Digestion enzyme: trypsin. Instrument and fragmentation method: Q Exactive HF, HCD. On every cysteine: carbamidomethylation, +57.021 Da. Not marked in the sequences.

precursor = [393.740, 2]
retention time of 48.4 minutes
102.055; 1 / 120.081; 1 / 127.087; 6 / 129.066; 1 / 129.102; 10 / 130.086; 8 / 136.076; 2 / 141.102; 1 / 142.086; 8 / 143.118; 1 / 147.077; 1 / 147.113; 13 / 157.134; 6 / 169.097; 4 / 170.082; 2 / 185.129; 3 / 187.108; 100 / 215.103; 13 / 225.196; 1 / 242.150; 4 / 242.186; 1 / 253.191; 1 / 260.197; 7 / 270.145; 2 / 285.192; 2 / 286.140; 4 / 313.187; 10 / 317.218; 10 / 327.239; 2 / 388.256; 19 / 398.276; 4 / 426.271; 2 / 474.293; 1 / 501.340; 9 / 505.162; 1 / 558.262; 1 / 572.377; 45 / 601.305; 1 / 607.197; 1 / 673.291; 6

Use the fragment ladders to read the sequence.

Charge 2+ and m/z 393.740 put the neutral mass of the precursor at 785.465 Da.

y series read C-terminus first; origin at water plus a proton (19.018):
y1 147.113: +128.095 = K
y2 260.197: +113.084 = L/I
y3 317.218: +57.021 = G
y4 388.256: +71.038 = A
y5 501.340: +113.084 = L/I
y6 572.377: +71.037 = A
Remainder from the last y ion to MH+: 214.10 = tentatively D + V, order unknown

b series | from N-terminus | start H+ (1.007):
b2 215.103: +214.096 = tentatively D + V, order unknown
b3 286.140: +71.037 = A

Sequence with mass gaps: (214.096 Da)ALAGLK. L is written for L/I.

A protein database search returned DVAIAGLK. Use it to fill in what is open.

DV weighs 214.095, for the gap of 214.096.
The whole peptide comes to 785.465 Da, against 785.465 measured.

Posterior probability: 0.99
Assigned peaks: internal-AG = 129.066, y1-H2O = 129.102, y1-NH3 = 130.086, y1 = 147.113, internal-AI-CO = 157.134, internal-AI = 185.129, a2 = 187.108, b2 = 215.103, internal-IAG = 242.150, y2-H2O = 242.186, y2 = 260.197, b3 = 286.140, internal-AIAG = 313.187, y3 = 317.218, y4 = 388.256, y5 = 501.340, y6 = 572.377